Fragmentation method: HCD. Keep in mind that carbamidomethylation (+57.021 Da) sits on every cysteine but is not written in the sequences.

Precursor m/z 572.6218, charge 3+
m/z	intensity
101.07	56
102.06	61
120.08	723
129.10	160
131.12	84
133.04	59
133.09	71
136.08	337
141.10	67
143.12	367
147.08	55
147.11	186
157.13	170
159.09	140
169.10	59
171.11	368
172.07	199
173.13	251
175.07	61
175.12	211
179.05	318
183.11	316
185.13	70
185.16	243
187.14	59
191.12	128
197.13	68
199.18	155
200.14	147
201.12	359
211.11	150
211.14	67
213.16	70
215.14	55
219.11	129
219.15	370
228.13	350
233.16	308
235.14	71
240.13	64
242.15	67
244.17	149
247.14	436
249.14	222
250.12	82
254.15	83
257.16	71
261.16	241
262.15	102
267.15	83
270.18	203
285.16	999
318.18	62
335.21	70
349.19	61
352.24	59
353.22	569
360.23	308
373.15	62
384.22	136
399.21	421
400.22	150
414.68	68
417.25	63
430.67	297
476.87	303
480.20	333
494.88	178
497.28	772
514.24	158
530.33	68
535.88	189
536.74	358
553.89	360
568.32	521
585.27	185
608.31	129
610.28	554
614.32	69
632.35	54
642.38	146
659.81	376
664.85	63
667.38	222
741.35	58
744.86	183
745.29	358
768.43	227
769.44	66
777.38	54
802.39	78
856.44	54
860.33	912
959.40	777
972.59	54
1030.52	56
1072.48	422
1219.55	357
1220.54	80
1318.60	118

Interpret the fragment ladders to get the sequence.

Precursor: m/z 572.6218; charge: 3+; neutral mass: 1714.844 Da.

y series | from C-terminus | start H2O + H+ (19.018):
y1 175.12: +156.10 = R
y2 262.15: +87.03 = S
y3 399.21: +137.06 = H
y4 514.24: +115.03 = D
y5 585.27: +71.03 = A
y6 745.29: +160.02 = C(+57.02)
y7 860.33: +115.04 = D
y8 959.40: +99.07 = V
y9 1072.48: +113.08 = L/I
y10 1219.55: +147.07 = F
Intact peptide (MH+) less the final y ion: 496.30 = a stretch that the mass alone does not identify

b ions in order from the N-terminus, measured from a proton (1.007):
b2 228.13: +227.12 = possibly A + R, or L/I + N, or Q + V
b3 285.16: +57.03 = G

From b 285.16, y 1219.55 and the neutral mass: 212.15 = possibly L/I + V

Partial sequence: (227.12 Da)G(212.15 Da)FLVDCADHSR. Read L as L or I.

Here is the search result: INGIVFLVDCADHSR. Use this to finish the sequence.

227.12 = IN (calculated 227.127)
212.15 = IV (calculated 212.152)
Its calculated mass is 1714.846 Da, and the precursor gives 1714.844.

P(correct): 99%
Peak assignments: 285.16 = b3, 860.33 = y7, 959.40 = y8, 120.08 = Imm-F, 610.28 = y10++, 247.14 = int. VF, 1072.48 = y9, 399.21 = y3, 659.81 = y11++, 219.15 = int. VF-CO, 171.11 = int. GI, 143.12 = int. GI-CO, 536.74 = y9++, 745.29 = y6, 1219.55 = y10, 228.13 = b2, 480.20 = y8++, 233.16 = int. FL-CO, 360.23 = int. IVF, 430.67 = y7++, 185.16 = int. IV-CO, 261.16 = int. FL, 175.12 = y1, 270.18 = int. GIV, 172.07 = int. NG, 585.27 = y5, 744.86 = y13++, 514.24 = y4, 211.11 = b2-NH3, 200.14 = a2, 384.22 = int. NGIV, 262.15 = y2, 267.15 = b3-H2O, 257.16 = a3, 213.16 = int. IV, 417.25 = int. GIVF, 373.15 = y6++, 133.04 = Imm-C(cam)